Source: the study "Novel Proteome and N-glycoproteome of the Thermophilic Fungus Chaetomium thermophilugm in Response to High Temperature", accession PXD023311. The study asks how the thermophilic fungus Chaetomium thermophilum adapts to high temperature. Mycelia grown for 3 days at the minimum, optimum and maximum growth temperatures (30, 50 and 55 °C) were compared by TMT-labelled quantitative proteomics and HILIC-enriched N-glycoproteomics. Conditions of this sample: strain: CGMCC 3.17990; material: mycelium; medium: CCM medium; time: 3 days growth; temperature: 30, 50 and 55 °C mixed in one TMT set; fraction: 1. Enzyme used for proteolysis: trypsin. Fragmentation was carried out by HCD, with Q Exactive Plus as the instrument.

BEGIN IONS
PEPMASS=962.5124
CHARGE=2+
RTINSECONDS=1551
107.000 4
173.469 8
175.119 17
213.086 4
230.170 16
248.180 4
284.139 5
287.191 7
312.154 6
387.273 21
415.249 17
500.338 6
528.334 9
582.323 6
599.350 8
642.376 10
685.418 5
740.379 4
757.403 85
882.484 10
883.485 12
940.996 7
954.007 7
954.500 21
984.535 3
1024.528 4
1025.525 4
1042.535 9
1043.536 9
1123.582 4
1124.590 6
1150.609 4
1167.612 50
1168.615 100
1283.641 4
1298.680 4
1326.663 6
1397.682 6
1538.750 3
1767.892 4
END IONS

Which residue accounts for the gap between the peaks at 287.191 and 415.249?
Delta = 128.058; match: glutamine (Q) (residue mass 128.059).

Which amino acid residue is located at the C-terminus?
Arginine (R).

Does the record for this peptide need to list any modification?
Modified: yes (a TMT 6/10/11-plex tag on the N-terminus).

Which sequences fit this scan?
[TMT6plex]-GQINDPSTPWPDVIR
Confidence: confident

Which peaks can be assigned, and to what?
m/z 757.403: b5
m/z 1167.612: y10
m/z 387.273: y3
m/z 415.249: b2
m/z 175.119: y1
m/z 230.170: tag ion
m/z 642.376: b4
m/z 882.484: y7
m/z 528.334: b3
m/z 1043.536: b8 13C
m/z 1042.535: b8
m/z 599.350: y5
m/z 287.191: b1
m/z 500.338: a3
m/z 582.323: y5-NH3
m/z 312.154: int. PDV
m/z 284.139: int. PW
m/z 740.379: b5-NH3
m/z 1025.525: b8-H2O 13C
m/z 1024.528: b8-H2O
m/z 213.086: int. DP